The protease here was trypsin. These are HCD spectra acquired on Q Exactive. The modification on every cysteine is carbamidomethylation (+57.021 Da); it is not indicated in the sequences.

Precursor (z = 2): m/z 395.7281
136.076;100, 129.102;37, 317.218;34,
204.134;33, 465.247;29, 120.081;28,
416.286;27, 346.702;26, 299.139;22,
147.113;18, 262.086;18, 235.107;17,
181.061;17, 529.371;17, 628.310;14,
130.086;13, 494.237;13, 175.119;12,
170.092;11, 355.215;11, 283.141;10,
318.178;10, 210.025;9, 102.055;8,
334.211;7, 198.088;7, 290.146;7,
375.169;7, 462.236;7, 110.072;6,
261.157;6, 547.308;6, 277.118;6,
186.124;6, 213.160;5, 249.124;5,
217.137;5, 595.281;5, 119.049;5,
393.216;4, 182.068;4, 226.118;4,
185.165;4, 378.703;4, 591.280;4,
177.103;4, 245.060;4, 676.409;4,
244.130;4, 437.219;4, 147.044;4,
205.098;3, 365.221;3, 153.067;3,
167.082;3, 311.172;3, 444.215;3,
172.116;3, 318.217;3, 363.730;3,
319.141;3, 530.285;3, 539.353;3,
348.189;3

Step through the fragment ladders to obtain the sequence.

Converting the precursor at m/z 395.7281 (2+) to neutral mass gives 789.442 Da.

y ions read from the C-terminal end; the starting point is water plus a proton (19.018):
y1 147.113: +128.095 = K
y2 204.134: +57.021 = G
y3 317.218: +113.084 = L/I
y4 416.286: +99.068 = V
y5 529.371: +113.085 = L/I
y6 676.409: +147.038 = M(+15.99)
Gap between the last y ion and the whole peptide (MH+): 114.04 = N

The b series is read from the N-terminus and starts from a proton (1.007):
b2 262.086: +261.079 = a gap consistent with C(+57.02) + T, or M(+15.99) + N
b3 375.169: +113.083 = L/I

The peptide that matches is NM[+15.9949]LVLGK, with a calculated mass of 789.442 Da. The ladders do not distinguish L from I.

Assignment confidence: 0.99
Fragment assignments: 129.102: y(1)-H2O, 130.086: y(1)-NH3, 147.113: y(1), 186.124: y(2)-H2O, 198.088: b(2)-CH4SO, 204.134: y(2), 245.060: b(2)-NH3, 262.086: b(2), 311.172: b(3)-CH4SO, 317.218: y(3), 363.730: p-CH4SO^2+, 375.169: b(3), 416.286: y(4), 529.371: y(5), 676.409: y(6)